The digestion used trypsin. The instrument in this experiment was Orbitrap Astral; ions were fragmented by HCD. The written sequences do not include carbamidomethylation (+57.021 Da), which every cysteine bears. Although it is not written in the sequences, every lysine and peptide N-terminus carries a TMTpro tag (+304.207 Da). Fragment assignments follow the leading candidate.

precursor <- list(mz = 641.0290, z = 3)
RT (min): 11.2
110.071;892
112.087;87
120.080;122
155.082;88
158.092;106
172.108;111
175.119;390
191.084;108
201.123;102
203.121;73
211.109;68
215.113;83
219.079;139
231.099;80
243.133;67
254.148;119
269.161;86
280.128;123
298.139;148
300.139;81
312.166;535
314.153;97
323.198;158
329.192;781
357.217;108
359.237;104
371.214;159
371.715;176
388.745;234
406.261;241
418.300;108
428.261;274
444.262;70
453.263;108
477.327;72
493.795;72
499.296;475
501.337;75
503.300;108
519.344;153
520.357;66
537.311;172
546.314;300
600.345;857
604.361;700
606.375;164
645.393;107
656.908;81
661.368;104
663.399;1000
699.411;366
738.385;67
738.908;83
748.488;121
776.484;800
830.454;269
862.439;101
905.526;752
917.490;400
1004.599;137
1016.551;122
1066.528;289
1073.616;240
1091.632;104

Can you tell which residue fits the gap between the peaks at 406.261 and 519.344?
The observed gap, 113.083, agrees with the residue mass of leucine or isoleucine (L/I), 113.084.

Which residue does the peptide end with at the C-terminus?
R (arginine).

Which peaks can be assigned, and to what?
| m/z | ion |
|---|---|
| 175.12 | y_1 +R |
| 329.19 | y_3 +PG |
| 428.26 | y_4 +V |
| 499.30 | y_5 +A |
| 600.35 | y_6 +T |
| 699.41 | y_7 +V |
| 830.45 | y_8 +M |
| 917.49 | y_9 +S |
| 1016.55 | y_10 +V |
| 406.26 | b_1 +T |
| 519.34 | b_2 +L |
| 606.38 | b_3 +S |
| 663.40 | b_4 +G |
| 776.48 | b_5 +L |
| 905.53 | b_6 +E |
| 1004.60 | b_7 +V |
| 1091.63 | b_8 +S |
| 158.09 | y_1-NH3 |
| 215.11 | y_2-NH3 |
| 312.17 | y_3-NH3 |
| 501.34 | b_2-H2O |
| 645.39 | b_4-H2O |
| 1073.62 | b_8-H2O |
| 748.49 | a_5 |
| 155.08 | internal PG |
| 191.08 | internal SM-CO |
| 201.12 | internal LS |
| 219.08 | internal SM |
| 243.13 | internal LE |
| 254.15 | internal VPG |
| 112.09 | imm. R-NH3 |

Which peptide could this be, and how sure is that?
TLSGLEVSMVTAVPGR
How sure: secure

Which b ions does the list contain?
b1, b2, b3, b4, b5, b6, b7 and b8.

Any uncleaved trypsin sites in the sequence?
No missed cleavages.

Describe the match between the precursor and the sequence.
With a calculated m/z of 641.0298, the error comes to -1.2 ppm.

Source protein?
Glutathione reductase, mitochondrial (GSR, P00390), residues 301 to 316.